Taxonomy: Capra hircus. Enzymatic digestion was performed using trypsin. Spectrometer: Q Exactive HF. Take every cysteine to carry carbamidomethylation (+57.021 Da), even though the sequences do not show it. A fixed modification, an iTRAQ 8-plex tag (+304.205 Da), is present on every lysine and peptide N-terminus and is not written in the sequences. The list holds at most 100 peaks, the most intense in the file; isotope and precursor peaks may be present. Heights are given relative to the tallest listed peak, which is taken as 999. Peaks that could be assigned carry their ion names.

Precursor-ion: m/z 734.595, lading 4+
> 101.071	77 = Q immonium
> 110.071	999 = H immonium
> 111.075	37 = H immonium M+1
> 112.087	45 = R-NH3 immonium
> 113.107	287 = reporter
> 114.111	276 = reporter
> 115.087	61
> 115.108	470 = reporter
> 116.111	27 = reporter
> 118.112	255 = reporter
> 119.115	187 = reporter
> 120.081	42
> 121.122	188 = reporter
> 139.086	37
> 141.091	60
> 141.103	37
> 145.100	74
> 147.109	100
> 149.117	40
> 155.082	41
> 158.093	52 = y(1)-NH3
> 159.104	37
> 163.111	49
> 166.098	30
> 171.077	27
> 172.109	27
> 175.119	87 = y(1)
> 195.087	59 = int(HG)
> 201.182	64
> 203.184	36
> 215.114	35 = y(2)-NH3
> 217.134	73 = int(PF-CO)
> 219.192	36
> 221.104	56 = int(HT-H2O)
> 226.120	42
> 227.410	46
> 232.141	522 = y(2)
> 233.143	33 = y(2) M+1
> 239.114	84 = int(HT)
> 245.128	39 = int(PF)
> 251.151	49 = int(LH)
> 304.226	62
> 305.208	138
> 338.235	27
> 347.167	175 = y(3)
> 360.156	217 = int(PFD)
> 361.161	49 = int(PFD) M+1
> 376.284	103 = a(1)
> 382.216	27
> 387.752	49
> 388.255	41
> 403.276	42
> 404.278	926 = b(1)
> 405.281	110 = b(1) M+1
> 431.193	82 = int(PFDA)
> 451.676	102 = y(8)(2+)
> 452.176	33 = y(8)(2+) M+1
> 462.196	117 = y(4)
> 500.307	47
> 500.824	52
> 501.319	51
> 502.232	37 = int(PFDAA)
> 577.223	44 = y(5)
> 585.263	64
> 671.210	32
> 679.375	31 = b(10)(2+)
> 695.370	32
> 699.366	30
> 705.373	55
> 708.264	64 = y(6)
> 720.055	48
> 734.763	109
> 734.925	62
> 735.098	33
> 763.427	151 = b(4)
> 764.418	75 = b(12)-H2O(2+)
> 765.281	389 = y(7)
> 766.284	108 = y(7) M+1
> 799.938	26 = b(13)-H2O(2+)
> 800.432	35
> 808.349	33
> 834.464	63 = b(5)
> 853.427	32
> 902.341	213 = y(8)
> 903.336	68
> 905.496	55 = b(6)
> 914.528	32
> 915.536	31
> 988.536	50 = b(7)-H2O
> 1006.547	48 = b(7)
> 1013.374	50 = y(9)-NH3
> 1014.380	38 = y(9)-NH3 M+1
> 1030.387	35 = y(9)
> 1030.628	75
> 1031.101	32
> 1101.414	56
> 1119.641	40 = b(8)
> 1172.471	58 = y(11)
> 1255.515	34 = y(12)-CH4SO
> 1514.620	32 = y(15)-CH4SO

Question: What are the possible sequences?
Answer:
  VPFDAATLHTSTAM[+15.9949]AAQHGMDDDGR	0.99

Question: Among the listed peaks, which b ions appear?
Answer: b1, b4, b5, b6, b7, b8 and b10.

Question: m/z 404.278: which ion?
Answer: Peak m/z 404.278 -> b(1): the first residue (V), charge 1+.